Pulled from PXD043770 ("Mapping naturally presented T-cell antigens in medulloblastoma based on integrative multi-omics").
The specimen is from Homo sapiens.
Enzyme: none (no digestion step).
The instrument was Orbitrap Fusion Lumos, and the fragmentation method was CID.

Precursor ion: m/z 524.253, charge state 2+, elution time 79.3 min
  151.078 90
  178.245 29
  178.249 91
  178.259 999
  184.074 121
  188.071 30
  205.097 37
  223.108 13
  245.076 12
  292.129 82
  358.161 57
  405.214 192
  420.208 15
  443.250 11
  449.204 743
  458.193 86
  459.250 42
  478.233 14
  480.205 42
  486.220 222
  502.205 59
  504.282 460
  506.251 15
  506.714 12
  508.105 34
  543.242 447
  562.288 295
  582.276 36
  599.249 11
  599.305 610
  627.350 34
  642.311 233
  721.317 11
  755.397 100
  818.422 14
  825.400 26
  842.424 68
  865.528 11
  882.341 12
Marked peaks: 223.108 y2 +GF; 449.204 y4 +PE; 562.288 y5 +L; 245.076 b2 +DE; 358.161 b3 +L; 486.220 b4 +Q; 599.305 b5 +L; 825.400 b7 +PE; 582.276 b5-NH3
Best hit: DELQLPEGF
Conf.: confident
Elemental formula: C47H70N10O17; Explained intensity: 37%; Bonds covered: 5 of 8; Measured neutral mass: 1046.491 Da
Probably co-isolated: DQVAEVLSW/2 at m/z 523.76, with 205.097 y1; 292.129 y2; 405.214 y3; 504.282 y4; 543.242 b5; 642.311 b6; 755.397 b7; 842.424 b8